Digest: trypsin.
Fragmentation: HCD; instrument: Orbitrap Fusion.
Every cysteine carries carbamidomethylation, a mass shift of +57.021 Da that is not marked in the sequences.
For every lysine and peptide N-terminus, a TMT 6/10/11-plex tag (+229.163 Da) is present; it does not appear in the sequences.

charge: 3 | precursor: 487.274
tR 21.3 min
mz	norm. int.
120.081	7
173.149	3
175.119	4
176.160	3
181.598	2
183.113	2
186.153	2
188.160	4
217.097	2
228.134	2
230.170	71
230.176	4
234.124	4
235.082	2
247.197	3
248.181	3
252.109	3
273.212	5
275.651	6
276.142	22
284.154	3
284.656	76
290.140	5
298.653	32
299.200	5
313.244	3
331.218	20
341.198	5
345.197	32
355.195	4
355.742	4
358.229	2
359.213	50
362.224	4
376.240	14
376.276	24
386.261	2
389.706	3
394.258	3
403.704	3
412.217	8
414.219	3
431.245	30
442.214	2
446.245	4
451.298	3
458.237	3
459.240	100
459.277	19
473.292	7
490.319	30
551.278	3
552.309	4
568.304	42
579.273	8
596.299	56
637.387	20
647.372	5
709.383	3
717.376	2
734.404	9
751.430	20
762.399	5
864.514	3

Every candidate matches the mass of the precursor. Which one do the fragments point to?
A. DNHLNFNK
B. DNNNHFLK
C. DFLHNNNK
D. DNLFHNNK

Final answer: A, DNHLNFNK. Match counts for b and y ions: 12 for A, 3 for B, 3 for C and 4 for D.

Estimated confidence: 99%
Assigned peaks: [(120.08, "imm. F"), (228.13, "internal LN"), (230.17, "whole tag"), (252.11, "internal NH"), (290.14, "b3-NH3(2+)"), (298.65, "b3(2+)"), (345.20, "b1"), (355.20, "b4(2+)"), (376.28, "y1"), (403.70, "b5-NH3(2+)"), (412.22, "b5(2+)"), (431.25, "a2"), (442.21, "b2-NH3"), (459.24, "b2"), (473.29, "y2-NH3"), (490.32, "y2"), (568.30, "a3"), (579.27, "b3-NH3"), (596.30, "b3"), (637.39, "y3"), (709.38, "b4"), (734.40, "y4-NH3"), (751.43, "y4"), (864.51, "y5")]